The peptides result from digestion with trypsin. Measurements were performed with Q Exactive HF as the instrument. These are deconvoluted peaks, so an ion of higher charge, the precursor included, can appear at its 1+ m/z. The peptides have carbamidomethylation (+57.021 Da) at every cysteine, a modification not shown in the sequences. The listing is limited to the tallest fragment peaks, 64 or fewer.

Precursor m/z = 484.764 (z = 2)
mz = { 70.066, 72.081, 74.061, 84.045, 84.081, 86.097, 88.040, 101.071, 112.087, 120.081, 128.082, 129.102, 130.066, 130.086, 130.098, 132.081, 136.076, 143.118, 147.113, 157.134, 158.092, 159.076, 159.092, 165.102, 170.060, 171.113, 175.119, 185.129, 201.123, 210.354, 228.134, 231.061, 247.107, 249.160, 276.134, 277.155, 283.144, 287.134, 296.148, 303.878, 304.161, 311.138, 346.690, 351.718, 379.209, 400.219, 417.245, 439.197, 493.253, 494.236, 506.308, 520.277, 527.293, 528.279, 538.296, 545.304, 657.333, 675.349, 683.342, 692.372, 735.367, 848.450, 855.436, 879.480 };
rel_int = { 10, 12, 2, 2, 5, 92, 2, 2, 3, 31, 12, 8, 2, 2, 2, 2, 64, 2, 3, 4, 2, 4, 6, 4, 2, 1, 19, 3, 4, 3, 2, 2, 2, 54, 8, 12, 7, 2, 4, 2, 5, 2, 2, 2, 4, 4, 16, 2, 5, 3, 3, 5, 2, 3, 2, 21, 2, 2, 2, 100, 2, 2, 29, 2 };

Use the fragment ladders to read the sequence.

The neutral mass is 967.513 Da for the 2+ precursor at m/z 484.764.

y series from the C-terminal end, starting value H2O + H+ (19.018):
y1 175.119: +156.101 = R
y2 304.161: +129.042 = E
y3 417.245: +113.084 = L/I
y4 545.304: +128.059 = Q
y5 692.372: +147.068 = F
y6 855.436: +163.064 = Y
Beyond the last y ion, up to the whole peptide (MH+): 113.08 = L/I

The match is LYFQIER (calculated mass 967.513 Da). The masses do not tell L from I, so that choice is not read from the ladders.

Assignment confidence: 0.99
Annotation: 692.37 y5+, 86.10 immonium L/I, 136.08 immonium Y, 249.16 a2+, 120.08 immonium F, 855.44 y6+, 545.30 y4+, 175.12 y1+, 417.25 y3+, 277.16 b2+, 276.13 int(FQ), 283.14 int(YF-CO), 304.16 y2+, 400.22 y3-NH3+, 528.28 y4-NH3+, 112.09 immonium R-NH3, 527.29 y4-H2O+, 84.05 immonium E-H2O, 675.35 y5-NH3+, 158.09 y1-NH3+, 439.20 int(YFQ), 101.07 immonium Q, 346.69 y5++, 287.13 y2-NH3+, 311.14 int(YF)